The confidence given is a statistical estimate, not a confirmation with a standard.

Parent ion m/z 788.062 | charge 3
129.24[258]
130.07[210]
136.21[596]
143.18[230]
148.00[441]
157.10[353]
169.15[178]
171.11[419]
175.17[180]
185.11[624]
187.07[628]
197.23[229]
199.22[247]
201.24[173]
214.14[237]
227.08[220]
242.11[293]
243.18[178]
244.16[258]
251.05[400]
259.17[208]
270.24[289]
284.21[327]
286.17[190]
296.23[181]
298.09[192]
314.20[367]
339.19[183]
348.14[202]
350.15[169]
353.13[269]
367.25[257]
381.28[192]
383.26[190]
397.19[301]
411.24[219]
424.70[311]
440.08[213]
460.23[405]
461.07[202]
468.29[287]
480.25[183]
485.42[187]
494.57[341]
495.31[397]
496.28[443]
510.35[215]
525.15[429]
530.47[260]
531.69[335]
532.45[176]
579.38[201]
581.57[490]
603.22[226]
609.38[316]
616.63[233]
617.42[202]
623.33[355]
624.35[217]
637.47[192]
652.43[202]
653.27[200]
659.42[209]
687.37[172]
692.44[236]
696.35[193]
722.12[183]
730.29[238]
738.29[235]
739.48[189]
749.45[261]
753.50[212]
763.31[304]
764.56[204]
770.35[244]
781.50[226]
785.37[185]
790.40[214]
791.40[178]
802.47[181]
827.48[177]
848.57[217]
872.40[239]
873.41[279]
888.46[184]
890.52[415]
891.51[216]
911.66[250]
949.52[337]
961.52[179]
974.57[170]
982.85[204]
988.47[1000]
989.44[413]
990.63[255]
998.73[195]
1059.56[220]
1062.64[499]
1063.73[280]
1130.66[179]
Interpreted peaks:
y2 +PA	187.07
y6	623.33
y7 +S(ph)	790.40
y9 +PT	988.47
y10 +A	1059.56
b2 +LA	185.11
b3 +E	314.20
b5 +PV	510.35
b6 +V	609.38
b8 +AT	781.50
b10 +PA	949.52
b11 +L	1062.64
b12²⁺ +V	581.57
y2-H2O	169.15
y10-H3PO4	961.52
b3-H2O	296.23
a2	157.10
a3	286.17
a4	383.26
a8	753.50
y4 or b4	411.24
b14²⁺ or a7	652.43
y9 13C	989.44
b11 13C	1063.73
Proposed sequence: LAEPVVATPALVAAAPTS(ph)PDHSPA (95%)
Modified residues: phosphorylation on S18
Molecular formula: C102H165N26O36P
Calculated monoisotopic mass: 2361.1617 Da
Matched intensity: 30%
Backbone bonds with an ion: 13 of 23
Protein match: Voltage-dependent calcium channel beta subunit-associated regulatory protein (CBARP, Q8N350)
Protein positions: 682-705
Order not shown by the fragments: L1-A2, P4-V5, A7-T8, P9-A10, P16-T17, P19-S22, P23-A24

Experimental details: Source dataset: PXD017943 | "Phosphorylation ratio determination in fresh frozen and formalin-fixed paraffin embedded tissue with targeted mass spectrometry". The sample derives from Homo sapiens. Sample details: material: fresh frozen brain tissue; clinical group: normal brain. MS used: Orbitrap Fusion Lumos. Fragment tolerance: 0.5 m/z.